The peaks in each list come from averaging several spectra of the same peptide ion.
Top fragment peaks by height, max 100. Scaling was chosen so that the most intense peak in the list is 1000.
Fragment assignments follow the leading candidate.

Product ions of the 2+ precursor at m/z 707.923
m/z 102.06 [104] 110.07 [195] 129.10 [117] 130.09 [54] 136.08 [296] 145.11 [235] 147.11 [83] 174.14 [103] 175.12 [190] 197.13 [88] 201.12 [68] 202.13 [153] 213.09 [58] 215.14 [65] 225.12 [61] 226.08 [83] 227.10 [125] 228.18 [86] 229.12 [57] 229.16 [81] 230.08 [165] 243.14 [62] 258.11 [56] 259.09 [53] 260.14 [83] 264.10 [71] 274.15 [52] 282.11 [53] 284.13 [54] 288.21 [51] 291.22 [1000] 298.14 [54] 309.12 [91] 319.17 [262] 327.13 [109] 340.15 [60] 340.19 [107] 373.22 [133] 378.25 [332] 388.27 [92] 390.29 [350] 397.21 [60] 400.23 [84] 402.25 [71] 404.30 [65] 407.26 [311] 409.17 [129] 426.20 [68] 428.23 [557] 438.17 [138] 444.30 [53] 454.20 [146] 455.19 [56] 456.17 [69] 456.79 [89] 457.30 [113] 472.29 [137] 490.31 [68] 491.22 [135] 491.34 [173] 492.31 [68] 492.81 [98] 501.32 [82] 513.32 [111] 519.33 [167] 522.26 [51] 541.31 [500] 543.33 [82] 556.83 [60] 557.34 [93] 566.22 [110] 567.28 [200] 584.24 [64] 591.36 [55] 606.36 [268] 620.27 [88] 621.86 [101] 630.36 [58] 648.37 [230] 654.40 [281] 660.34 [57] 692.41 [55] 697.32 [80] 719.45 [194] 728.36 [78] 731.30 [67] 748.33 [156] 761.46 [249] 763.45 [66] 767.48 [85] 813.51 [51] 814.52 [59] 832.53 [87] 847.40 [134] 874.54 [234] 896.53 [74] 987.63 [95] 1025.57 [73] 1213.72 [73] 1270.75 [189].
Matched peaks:
- y1 +K[+144.1021], 291.22
- y2 +V, 390.29
- y3 +E, 519.33
- y4 +E, 648.37
- y5 +I, 761.46
- y6 +I, 874.54
- y7 +I, 987.63
- y9 +PE, 1213.72
- b1 +[+144.1021]-G, 202.13
- b3 +PE, 428.23
- b4 +I, 541.31
- b5 +I, 654.40
- b6 +I, 767.48
- b7 +E, 896.53
- b8 +E, 1025.57
- y3-18, 501.32
- y4-18, 630.36
- a1, 174.14
- a3, 400.23
- a4, 513.32
- int(PEI), 340.19
- Imm-E, 102.06
- intact tag, 145.11
Peptide candidates:
1) [+144.1021]-GPEIIIEEVK[+144.1021]	secure
Chemical formula: C59[13C]6H111N13[15N]2O19; Theoretical neutral mass: 1413.8323 Da; Residues whose order the peaks leave open: P2-E3

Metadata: The sample was sourced from Plasmodium falciparum. Fragmentation: HCD.